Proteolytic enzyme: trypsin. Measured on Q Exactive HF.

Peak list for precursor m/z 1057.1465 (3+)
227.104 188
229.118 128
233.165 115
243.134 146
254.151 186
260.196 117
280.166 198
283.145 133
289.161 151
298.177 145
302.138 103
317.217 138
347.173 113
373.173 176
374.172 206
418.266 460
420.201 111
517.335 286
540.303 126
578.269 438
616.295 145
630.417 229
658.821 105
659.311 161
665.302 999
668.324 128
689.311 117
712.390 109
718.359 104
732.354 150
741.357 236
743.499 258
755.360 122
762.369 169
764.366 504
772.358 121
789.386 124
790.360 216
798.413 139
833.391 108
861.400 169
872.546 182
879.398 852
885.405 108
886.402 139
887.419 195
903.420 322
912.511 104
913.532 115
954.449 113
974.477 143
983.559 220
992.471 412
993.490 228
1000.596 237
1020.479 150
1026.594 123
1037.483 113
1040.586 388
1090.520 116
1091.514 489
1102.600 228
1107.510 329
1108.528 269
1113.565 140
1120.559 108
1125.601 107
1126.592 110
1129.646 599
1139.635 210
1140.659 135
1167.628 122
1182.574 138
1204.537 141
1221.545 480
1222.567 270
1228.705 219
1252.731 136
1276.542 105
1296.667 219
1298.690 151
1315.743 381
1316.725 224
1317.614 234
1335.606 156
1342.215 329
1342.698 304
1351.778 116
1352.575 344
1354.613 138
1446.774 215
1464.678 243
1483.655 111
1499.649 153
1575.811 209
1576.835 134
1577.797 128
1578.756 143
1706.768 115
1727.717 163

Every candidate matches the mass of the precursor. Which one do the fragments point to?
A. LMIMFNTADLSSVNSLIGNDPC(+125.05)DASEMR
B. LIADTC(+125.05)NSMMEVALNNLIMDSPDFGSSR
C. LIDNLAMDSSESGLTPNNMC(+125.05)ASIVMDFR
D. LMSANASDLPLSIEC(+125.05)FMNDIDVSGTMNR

LMSANASDLPLSIEC(+125.05)FMNDIDVSGTMNR (D).

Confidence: near certain, 99%
Peaks accounted for: 289.161 y2; 420.201 y3; 578.269 y5; 665.302 y6; 764.366 y7; 879.398 y8; 992.471 y9; 1107.510 y10; 1221.545 y11; 1352.575 y12; 1499.649 y13; 1727.717 y14; 903.420 b9; 1113.565 b11; 374.172 y7-NH3²⁺; 861.400 y8-H2O; 974.477 y9-H2O; 1204.537 y11-NH3; 885.405 b9-H2O; 886.402 b9-NH3; 1182.574 b12-H2O; 1296.667 b13-NH3; 280.166 int PLS-H2O; 298.177 int PLS; 540.303 int PLSIE